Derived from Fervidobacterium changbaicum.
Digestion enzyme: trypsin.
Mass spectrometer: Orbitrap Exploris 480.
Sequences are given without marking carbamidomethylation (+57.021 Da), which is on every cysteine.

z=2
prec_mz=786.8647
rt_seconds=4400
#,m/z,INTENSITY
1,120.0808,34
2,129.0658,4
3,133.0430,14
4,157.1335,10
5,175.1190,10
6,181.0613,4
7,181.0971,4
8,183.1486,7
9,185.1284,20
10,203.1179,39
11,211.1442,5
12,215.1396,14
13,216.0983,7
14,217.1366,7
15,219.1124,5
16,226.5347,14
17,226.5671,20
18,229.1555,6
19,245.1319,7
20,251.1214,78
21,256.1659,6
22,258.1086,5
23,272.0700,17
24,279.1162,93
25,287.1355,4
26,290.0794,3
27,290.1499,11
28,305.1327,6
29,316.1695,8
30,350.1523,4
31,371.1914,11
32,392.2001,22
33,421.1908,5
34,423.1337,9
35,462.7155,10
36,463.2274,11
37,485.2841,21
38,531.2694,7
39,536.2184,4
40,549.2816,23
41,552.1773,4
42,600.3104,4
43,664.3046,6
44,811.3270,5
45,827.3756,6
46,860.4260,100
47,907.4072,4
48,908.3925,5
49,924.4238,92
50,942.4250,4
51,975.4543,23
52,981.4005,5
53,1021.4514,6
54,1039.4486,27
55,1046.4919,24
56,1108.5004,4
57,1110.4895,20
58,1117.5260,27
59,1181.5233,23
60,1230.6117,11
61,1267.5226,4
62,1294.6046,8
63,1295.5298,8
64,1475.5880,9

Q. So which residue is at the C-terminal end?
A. Residue: arginine (R).

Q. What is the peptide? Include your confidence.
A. FMIAADPYDGGLM(ox)R (very strong)

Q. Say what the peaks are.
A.
120.08 → imm(F)
157.13 → internal-IA-CO
175.12 → y1
185.13 → internal-IA
217.14 → internal-MI-CO
245.13 → internal-MI
251.12 → a2
256.17 → internal-IAA
258.11 → internal-AAD
279.12 → b2
316.17 → internal-MIA
371.19 → internal-IAAD
392.20 → b3
462.72 → y8^2
485.28 → y5-CH4SO
549.28 → y5
600.31 → y6-CH4SO
664.30 → y6
827.38 → y7
860.43 → y8-CH4SO
924.42 → y8
975.45 → y9-CH4SO
1039.45 → y9
1046.49 → y10-CH4SO
1110.49 → y10
1117.53 → y11-CH4SO
1181.52 → y11
1230.61 → y12-CH4SO
1294.60 → y12

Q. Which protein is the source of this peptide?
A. Sugar ABC transporter substrate-binding protein (CBS1_03595, A0ABX5QR18), residues 182 to 195.

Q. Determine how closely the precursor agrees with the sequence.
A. Theoretical m/z = 786.8629, thus error = +2.3 ppm.

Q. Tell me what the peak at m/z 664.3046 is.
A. That peak, m/z 664.3046, is y6: the last 6 residues (DGGLMR), charge 1+.

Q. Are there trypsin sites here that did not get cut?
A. No, none.